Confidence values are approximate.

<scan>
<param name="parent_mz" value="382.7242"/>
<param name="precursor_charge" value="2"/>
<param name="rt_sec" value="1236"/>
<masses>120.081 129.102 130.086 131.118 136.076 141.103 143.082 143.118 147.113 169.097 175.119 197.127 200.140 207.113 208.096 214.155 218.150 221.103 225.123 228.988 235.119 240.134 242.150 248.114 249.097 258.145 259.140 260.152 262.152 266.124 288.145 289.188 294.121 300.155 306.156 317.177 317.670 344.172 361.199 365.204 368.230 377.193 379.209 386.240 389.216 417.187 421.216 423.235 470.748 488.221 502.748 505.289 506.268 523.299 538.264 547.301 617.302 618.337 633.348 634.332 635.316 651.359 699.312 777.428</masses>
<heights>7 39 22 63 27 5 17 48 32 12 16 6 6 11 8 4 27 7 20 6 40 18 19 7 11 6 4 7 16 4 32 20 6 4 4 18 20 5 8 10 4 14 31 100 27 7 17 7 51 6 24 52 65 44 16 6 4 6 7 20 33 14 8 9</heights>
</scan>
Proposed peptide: LQHPAAK (confidence 50%) or IQHPAAK (confidence 50%)
The I/L forms fit the peaks equally well.
Observed mass: 763.434 Da
Interpreted peaks (top candidate):
y4	386.240
y5-17	506.268
y5	523.299
y1-18	129.102
y1	147.113
b3	379.209
y2	218.150
y1-17	130.086
b2-17	225.123
y3	289.188
y6-17	634.332
y6-17^2+	317.670
b2	242.150
int(PAA)	240.134
y5^2+	262.152
int(HPAA)	377.193
y6	651.359
b3-18	361.199
y2-18	200.140
b5	547.301
b6	618.337
a2	214.155
int(HPA)	306.156
y4-18	368.230

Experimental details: Recorded for this sample: organism: Metallosphaera javensis; material: whole cells; treatment: none (host monoculture). The protein sample was treated with trypsin for digestion. MS/MS on Orbitrap Exploris 480, fragmentation by HCD.